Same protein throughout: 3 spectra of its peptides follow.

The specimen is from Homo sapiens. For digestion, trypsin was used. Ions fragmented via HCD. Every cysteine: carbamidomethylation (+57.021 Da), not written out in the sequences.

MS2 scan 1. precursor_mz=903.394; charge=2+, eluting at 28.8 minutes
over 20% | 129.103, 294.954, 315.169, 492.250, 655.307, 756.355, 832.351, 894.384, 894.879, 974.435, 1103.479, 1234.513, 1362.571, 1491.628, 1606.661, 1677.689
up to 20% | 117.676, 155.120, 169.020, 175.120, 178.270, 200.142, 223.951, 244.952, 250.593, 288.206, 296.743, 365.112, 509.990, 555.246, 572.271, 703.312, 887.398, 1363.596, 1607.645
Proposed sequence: KADEQMESMTYSTER (firm)
Labelled peaks:
175.120,y1
200.142,b2
315.169,b3
492.250,y4
555.246,b5-NH3
572.271,b5
655.307,y5
703.312,b6
756.355,y6
832.351,b7
887.398,y7
894.384,prec-H2O 2+
894.879,prec-NH3 2+
974.435,y8
1103.479,y9
1234.513,y10
1362.571,y11
1491.628,y12
1606.661,y13
1677.689,y14

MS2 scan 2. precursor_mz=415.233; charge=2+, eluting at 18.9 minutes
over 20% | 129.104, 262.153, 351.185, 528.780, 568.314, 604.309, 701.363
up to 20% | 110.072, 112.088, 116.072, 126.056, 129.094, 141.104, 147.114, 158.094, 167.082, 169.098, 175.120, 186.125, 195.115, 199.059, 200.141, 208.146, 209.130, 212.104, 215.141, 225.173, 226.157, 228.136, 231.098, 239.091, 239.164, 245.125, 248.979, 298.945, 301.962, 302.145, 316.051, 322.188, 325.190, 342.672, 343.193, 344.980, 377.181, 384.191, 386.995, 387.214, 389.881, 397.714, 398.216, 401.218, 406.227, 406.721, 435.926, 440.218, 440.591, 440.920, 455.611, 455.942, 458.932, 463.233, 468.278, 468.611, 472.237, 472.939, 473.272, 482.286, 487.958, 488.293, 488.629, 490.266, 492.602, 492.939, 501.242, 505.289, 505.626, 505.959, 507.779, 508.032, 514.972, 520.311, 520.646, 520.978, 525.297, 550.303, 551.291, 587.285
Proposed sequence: KPNIDSR (firm)
Labelled peaks:
112.088,imm. R-NH3
158.094,y1-NH3
175.120,y1
200.141,internal NI-CO
208.146,b2-H2O
209.130,b2-NH3
212.104,internal PN
226.157,b2
228.136,internal NI
245.125,y2-NH3
262.153,y2
322.188,b3-H2O
325.190,internal PNI
342.672,y6-NH3 2+
351.185,y6 2+
377.181,y3
406.227,prec-H2O 2+
406.721,prec-NH3 2+
440.218,internal PNID
490.266,y4
550.303,b5-H2O
551.291,b5-NH3
568.314,b5
587.285,y5-NH3
604.309,y5
701.363,y6

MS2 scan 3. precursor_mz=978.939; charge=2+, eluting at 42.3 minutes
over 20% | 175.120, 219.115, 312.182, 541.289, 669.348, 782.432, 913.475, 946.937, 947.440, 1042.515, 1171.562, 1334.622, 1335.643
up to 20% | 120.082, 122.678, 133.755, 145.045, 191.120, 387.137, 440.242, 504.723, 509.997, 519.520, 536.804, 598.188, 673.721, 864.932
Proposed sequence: AFEQM(+15.99)YEEMLQTQHR (firm)
Labelled peaks:
120.082,imm. F
175.120,y1
191.120,a2
219.115,b2
312.182,y2
440.242,y3
541.289,y4
669.348,y5
782.432,y6
913.475,y7
946.937,prec-CH4SO 2+
947.440,prec-CH4SO 2+ 13C
1042.515,y8
1171.562,y9
1334.622,y10

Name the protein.
ATP-binding cassette sub-family B member 5 (ABCB5, Q2M3G0).

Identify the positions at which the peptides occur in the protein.
KADEQMESMTYSTER (627-641), AFEQMYEEMLQTQHR (895-909), KPNIDSR (995-1001).

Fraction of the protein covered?
Out of 1257 residues, 37; that is 3%.